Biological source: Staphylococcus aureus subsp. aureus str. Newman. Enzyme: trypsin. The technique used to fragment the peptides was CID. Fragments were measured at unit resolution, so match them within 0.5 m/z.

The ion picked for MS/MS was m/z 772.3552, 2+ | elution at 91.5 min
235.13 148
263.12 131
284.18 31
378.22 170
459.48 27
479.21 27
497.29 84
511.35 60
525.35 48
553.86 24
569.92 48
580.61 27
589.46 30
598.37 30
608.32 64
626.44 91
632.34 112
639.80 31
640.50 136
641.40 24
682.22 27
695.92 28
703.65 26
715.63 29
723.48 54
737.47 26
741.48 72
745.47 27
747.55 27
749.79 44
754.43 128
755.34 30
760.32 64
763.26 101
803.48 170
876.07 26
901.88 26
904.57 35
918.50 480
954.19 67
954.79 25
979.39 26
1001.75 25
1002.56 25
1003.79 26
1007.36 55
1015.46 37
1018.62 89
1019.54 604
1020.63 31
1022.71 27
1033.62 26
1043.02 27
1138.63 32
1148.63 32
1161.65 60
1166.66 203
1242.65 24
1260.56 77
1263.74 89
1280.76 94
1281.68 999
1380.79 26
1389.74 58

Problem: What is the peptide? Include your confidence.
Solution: {"YVDFTDYEQVEK[Label:13C(6)15N(2)]": "confident"}

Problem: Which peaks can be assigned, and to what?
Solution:
m/z 1281.68: y10+
m/z 1019.54: y8+
m/z 918.50: y7+
m/z 1166.66: y9+
m/z 378.22: b3+
m/z 803.48: y6+
m/z 235.13: a2+
m/z 640.50: y5+
m/z 263.12: b2+
m/z 632.34: y10-H2O++
m/z 763.26: precursor-H2O++
m/z 626.44: b5+
m/z 1263.74: y10-H2O+
m/z 497.29: a4+
m/z 1260.56: b10+
m/z 741.48: b6+
m/z 608.32: b5-H2O+
m/z 1161.65: b9+
m/z 511.35: y4+
m/z 1389.74: b11+
m/z 723.48: b6-H2O+
m/z 525.35: b4+
m/z 1015.46: b8-H2O+
m/z 904.57: b7+
m/z 1148.63: y9-H2O+
m/z 284.18: y2+
m/z 1020.63: y8+ iso1
m/z 598.37: a5+
m/z 1380.79: y11+
m/z 1033.62: b8+
m/z 1242.65: b10-H2O+

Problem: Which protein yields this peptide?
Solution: homocysteine desulfhydrase (NWMN_0351, A0A0H3KEB2), residues 116 to 127.

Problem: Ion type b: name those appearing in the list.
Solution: b2, b3, b4, b5, b6, b7, b8, b9, b10 and b11.

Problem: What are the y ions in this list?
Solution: y2, y4, y5, y6, y7, y8, y9, y10 and y11.

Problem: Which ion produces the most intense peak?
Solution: You are looking at y10+ at m/z 1281.68, which corresponds to the last 10 residues (DFTDYEQVEK), charge 1+.